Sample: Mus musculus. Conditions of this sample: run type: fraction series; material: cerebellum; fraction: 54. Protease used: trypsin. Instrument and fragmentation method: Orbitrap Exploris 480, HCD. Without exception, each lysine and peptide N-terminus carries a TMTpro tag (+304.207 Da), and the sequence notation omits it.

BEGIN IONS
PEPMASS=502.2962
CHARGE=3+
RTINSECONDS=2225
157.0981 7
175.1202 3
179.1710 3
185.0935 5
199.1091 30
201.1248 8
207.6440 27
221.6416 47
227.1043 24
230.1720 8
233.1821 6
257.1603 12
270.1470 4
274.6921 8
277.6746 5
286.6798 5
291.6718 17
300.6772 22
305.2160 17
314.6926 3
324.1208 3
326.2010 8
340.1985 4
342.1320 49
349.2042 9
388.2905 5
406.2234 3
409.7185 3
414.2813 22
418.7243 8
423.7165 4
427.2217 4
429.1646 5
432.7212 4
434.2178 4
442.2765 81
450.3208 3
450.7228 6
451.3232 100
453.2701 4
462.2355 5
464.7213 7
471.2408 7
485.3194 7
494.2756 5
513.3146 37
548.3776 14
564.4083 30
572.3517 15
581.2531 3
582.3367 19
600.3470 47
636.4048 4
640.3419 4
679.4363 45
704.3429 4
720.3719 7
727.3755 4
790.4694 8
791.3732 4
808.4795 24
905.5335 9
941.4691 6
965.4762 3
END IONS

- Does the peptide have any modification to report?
  No modifications to list.

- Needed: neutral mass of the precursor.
  1503.867 Da, which is the difference m/z − 1.00728 multiplied by 3.

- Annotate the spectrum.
  y1 451.3232
y2 564.4083
y3 679.4363
y4 808.4795
y5 905.5335
y5++ 453.2701
b1 442.2765
b1++ 221.6416
b2 513.3146
b2++ 257.1603
b3 600.3470
b3++ 300.6772
b4++ 349.2042
b6 941.4691
b6++ 471.2408
y4-H2O 790.4694
b3-H2O 582.3367
b3-H2O++ 291.6718
b4-H2O++ 340.1985
b6-H2O++ 462.2355
a1 414.2813
a2 485.3194
a3 572.3517
internal SP-CO 157.0981
internal SP 185.0935
internal PE-CO 199.1091
internal PE 227.1043
internal PED-H2O 324.1208
internal PED 342.1320
internal SPED 429.1646
whole tag 305.2160

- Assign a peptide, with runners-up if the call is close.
  HASPEDIK - 99%

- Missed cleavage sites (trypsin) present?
  Zero.